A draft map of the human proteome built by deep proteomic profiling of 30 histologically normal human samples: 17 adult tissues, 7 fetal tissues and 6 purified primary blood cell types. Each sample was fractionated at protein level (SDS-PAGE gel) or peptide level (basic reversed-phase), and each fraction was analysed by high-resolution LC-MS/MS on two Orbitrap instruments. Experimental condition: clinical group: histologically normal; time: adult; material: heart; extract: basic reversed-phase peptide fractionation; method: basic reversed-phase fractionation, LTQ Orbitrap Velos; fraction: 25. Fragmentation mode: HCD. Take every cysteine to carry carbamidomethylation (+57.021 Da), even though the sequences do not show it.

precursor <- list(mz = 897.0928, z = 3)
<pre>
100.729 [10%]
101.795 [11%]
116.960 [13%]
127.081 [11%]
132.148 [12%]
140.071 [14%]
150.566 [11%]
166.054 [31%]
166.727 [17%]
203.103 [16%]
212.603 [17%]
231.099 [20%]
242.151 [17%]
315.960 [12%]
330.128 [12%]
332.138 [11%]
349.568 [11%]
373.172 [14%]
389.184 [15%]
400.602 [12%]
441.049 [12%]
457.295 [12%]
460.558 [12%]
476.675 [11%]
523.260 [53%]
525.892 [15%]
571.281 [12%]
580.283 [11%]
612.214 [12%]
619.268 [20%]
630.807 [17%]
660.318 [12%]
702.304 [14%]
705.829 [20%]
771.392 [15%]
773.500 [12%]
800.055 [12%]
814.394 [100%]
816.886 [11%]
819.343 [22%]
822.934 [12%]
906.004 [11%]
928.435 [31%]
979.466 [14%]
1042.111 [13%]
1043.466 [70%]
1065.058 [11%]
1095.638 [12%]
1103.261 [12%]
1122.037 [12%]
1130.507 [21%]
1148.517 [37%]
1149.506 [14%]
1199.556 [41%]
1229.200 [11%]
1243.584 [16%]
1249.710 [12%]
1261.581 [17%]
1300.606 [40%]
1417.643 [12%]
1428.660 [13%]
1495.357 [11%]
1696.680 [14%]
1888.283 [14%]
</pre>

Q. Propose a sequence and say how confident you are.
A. ETPSGFTVDDVIQTGVDNPGHPFIM(+15.99)
Probability: 99%

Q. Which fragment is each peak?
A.
ion	m/z
y1	166.05
a2	203.10
b2	231.10
internal-IQ	242.15
internal-VDD	330.13
internal-TGVD	373.17
internal-PSGF	389.18
y4	523.26
b6	619.27
y5	660.32
b7-H2O	702.30
y13-H2O++	705.83
y7	814.39
y8	928.44
y9-CH4SO	979.47
y9	1043.47
b11-H2O	1130.51
b11	1148.52
y11	1199.56
b12-H2O	1243.58
y12	1300.61
y13	1428.66

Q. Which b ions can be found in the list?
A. b2, b6 and b11.

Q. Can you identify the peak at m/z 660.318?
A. m/z 660.318 is labelled y5, which refers to the last 5 residues (HPFIM), charge 1+.

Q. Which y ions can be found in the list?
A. y1, y4, y5, y7, y8, y9, y11, y12 and y13.